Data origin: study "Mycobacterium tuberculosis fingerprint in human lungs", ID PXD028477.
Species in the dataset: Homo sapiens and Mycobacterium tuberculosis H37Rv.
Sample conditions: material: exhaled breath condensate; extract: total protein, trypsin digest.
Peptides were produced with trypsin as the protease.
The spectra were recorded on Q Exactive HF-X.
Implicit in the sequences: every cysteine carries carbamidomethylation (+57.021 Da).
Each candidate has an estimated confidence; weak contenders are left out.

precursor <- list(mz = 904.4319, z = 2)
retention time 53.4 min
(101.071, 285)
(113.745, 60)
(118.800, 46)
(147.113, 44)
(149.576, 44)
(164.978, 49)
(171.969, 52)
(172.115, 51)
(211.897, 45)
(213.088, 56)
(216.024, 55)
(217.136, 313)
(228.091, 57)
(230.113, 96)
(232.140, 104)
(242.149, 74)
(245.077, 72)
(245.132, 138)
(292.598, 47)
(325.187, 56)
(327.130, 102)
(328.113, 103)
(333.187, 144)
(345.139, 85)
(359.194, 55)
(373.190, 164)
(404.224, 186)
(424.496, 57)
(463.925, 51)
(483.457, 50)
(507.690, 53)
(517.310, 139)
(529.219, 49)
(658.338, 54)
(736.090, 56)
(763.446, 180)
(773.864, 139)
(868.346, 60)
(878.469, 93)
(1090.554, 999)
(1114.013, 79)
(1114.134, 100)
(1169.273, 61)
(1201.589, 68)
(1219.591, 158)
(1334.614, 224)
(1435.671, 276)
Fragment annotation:
232.140 → y2
333.187 → y3
404.224 → y4
517.310 → y5
763.446 → y7
878.469 → y8
1090.554 → y10
1219.591 → y11
1334.614 → y12
1435.671 → y13
245.132 → b2
373.190 → b3
1201.589 → y11-H2O
773.864 → y14-NH3++
217.136 → a2
213.088 → int. PD
230.113 → int. QT
242.149 → int. LQ
245.077 → int. DE
327.130 → int. QTD-H2O
328.113 → int. PDD
345.139 → int. QTD
101.071 → imm. Q
Possible peptides:
- MLQTDEPDDFVLATGR - confident
Chemical formula: C77H122N20O28S | Mass error: +1.9 ppm | Explained intensity: 76% | Bonds covered: 11 of 15 | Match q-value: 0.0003 | From protein: GDP-mannose 4,6-dehydratase (gmdA, P71790) | Position in protein: 236-251